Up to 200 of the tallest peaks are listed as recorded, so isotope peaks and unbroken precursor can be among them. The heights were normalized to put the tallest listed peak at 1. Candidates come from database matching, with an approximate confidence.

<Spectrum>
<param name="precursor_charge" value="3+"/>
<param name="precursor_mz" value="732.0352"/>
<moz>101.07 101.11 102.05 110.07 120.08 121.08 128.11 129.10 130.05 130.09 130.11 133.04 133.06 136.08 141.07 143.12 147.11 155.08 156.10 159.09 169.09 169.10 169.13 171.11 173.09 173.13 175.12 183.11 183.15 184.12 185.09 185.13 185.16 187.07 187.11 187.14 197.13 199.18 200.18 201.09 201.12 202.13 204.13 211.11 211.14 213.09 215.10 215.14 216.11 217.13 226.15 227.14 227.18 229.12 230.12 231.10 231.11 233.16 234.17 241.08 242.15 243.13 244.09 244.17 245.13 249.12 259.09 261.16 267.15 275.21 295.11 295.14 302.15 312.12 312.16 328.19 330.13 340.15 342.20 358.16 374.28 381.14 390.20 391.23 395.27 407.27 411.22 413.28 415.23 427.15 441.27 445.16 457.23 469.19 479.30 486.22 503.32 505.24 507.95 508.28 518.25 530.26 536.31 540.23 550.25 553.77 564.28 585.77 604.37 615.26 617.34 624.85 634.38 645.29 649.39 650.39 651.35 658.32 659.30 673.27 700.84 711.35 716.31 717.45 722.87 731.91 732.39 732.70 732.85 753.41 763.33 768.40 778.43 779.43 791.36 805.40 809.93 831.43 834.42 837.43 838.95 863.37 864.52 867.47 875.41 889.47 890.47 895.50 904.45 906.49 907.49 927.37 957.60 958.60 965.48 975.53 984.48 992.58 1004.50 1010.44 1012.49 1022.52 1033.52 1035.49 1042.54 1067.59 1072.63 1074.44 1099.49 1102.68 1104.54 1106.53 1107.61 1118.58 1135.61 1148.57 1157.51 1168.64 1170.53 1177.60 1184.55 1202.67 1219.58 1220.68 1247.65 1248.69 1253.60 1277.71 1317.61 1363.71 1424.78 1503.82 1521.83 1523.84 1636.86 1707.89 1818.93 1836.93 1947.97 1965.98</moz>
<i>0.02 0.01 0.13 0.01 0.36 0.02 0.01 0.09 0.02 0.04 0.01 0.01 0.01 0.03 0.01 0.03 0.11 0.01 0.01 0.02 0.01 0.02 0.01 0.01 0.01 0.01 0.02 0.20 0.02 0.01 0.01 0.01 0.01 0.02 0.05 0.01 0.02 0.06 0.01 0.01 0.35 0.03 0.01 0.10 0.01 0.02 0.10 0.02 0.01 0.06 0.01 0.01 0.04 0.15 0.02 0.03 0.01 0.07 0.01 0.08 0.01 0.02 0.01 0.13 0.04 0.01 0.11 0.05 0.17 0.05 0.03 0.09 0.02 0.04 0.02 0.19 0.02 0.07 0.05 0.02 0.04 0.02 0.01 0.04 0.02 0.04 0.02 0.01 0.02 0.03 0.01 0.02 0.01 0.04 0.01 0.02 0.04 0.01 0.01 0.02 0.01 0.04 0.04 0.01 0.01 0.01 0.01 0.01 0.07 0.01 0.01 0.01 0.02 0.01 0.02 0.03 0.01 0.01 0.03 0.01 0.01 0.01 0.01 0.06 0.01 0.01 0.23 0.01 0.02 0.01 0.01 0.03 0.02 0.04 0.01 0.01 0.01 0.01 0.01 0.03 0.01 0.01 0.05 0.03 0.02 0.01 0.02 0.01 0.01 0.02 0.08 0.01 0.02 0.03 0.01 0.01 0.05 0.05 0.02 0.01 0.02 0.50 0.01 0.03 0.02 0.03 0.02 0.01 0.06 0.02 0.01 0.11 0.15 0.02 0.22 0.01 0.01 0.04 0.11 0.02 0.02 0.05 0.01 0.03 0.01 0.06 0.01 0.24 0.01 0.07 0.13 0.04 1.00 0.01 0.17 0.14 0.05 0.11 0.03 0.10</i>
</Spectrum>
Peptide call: EVEEADPFGLDQFLTEVKK (confidence 0.99)
Modifications: none
Error: -0.2 ppm
Matched intensity: 53%
Bonds covered: 17 of 18
Residues the ladder does not order: E1-V2
Annotated peaks: 1521.83 [y13], 120.08 [imm(F)], 201.12 [a2], 1277.71 [y11], 1636.86 [y14], 229.12 [b2], 1107.61 [y9], 1707.89 [y15], 1424.78 [y12], 102.05 [a1], 259.09 [int EE], 147.11 [y1], 1836.93 [y16], 1965.98 [y17], 211.11 [b2-H2O], 129.10 [y1-H2O], 241.08 [int EE-H2O], 340.15 [b3-H2O], 233.16 [int FL-CO], 604.37 [y5], 217.13 [int PF-CO], 717.45 [y6], 261.16 [int FL], 1202.67 [y10-H2O], 992.58 [y8], 1818.93 [y16-H2O], 275.21 [y2], 864.52 [y7], 312.12 [int EEA-H2O], 530.26 [int PFGLD], 130.09 [y1-NH3], 1503.82 [y13-H2O], 245.13 [int PF], 503.32 [y4], 469.19 [b4-H2O], 374.28 [y3], 1220.68 [y10], 202.13 [a2 13C], 231.10 [int TE], 143.12 [int GL-CO], 1947.97 [y17-H2O], 101.07 [imm(Q)], 302.15 [int PFG], 213.09 [int DP], 215.14 [int LT], 187.07 [int AD], 230.12 [b2 13C], 415.23 [int PFGL], 197.13 [int LT-H2O], 330.13 [int EEA], 121.08 [imm(F) 13C], 358.16 [b3], 445.16 [int EEAD], 673.27 [b6], 809.93 [y14-H2O++], 185.09 [int DP-CO], 234.17 [int FL-CO 13C], 244.09 [int DQ], 173.09 [int EA-CO], 658.32 [int PFGLDQ], 201.09 [int EA], 187.14 [int LT-CO], 101.11 [imm(K)], 171.11 [int GL], 130.11 [y1-H2O 13C], 540.23 [b5-H2O]

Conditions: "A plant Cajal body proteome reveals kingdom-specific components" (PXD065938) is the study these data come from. The specimen is from Nicotiana benthamiana. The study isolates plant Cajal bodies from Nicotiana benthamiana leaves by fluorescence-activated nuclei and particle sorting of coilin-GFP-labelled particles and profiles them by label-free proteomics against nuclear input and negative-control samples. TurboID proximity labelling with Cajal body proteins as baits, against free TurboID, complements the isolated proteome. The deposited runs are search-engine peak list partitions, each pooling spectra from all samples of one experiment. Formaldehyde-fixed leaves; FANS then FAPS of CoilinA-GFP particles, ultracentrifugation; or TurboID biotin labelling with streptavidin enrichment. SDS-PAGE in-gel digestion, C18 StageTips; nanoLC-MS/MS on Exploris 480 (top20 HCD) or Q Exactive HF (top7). Sample conditions: material: leaf nuclear fractions and isolated Cajal bodies; extract: fluorescence-activated sorted nuclei and particles, crosslink reversed; method: label-free, Orbitrap Exploris 480, top20 HCD; pooled peak list. The proteins underwent trypsin digestion. These are deconvoluted peaks, so an ion of higher charge, the precursor included, can appear at its 1+ m/z.